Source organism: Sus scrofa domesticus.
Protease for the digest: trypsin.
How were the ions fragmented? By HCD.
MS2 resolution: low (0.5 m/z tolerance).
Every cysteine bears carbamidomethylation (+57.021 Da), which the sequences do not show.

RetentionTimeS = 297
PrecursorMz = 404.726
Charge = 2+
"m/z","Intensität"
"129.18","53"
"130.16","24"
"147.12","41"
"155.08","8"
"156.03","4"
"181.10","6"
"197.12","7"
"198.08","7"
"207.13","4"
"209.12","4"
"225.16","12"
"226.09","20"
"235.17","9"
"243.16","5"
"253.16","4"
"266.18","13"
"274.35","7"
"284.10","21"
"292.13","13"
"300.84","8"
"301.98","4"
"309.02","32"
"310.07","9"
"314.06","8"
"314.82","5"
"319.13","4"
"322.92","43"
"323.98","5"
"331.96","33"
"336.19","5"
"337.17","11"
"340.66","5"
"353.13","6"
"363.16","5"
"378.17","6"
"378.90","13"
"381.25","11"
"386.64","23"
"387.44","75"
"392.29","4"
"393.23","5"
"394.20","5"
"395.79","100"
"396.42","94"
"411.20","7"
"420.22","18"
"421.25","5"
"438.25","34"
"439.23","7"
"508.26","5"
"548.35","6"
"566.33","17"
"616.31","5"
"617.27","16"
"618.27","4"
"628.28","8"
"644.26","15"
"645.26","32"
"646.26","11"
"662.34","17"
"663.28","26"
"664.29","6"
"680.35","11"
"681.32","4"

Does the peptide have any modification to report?
No.

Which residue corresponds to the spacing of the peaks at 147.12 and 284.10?
The spacing comes out at 136.98. That corresponds to histidine (H), residue mass 137.06.

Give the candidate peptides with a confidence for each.
1. QNKGPHK	0.99

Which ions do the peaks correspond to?
147.12 y1; 284.10 y2; 381.25 y3; 438.25 y4; 566.33 y5; 680.35 y6; 340.66 y6^2; 243.16 b2; 662.34 b6; 129.18 y1-H2O; 266.18 y2-H2O; 363.16 y3-H2O; 420.22 y4-H2O; 548.35 y5-H2O; 225.16 b2-H2O; 226.09 b2-NH3; 353.13 b3-H2O; 411.20 b4-NH3; 508.26 b5-NH3; 644.26 b6-H2O; 645.26 b6-NH3; 395.79 parent-H2O^2; 439.23 y4 iso1; 646.26 b6-NH3 iso1; 681.32 y6 iso1

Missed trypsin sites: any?
Missed sites: 1, after K3.

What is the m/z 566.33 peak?
The peak at m/z 566.33 belongs to y5, i.e. the last 5 residues (KGPHK), charge 1+.